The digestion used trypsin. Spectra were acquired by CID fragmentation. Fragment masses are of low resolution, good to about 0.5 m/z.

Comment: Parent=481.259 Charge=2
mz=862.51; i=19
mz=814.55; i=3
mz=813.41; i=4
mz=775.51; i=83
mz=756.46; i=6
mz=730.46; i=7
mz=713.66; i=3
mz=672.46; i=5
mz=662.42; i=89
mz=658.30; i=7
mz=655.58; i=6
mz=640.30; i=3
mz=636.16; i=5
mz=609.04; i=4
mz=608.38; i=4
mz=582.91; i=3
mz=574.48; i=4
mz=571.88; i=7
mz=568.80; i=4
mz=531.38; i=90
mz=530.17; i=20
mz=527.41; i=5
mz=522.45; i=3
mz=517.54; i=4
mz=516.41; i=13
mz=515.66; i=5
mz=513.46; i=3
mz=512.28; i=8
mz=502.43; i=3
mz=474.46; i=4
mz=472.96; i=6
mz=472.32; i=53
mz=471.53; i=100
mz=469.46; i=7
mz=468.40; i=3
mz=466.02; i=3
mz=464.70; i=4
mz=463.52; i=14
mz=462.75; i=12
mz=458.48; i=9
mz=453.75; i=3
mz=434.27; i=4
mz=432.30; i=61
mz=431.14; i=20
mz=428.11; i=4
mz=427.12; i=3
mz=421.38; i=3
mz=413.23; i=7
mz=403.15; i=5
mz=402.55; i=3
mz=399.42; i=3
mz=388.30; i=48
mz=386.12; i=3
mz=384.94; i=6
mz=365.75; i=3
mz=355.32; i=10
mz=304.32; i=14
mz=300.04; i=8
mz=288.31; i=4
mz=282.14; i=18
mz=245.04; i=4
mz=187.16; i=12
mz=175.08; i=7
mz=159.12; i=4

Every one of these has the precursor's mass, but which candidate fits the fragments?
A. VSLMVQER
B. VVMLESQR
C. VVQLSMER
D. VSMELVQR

Choose A, VSLMVQER.

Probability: 99%
Assigned peaks: y1 (175.08), y2 (304.32), y3 (432.30), y4 (531.38), y5 (662.42), y6 (775.51), y6^2 (388.30), y7 (862.51), b2 (187.16), b3-18 (282.14), b4-18 (413.23), b5-18 (512.28), a2 (159.12), b5-18 M+1 (513.46)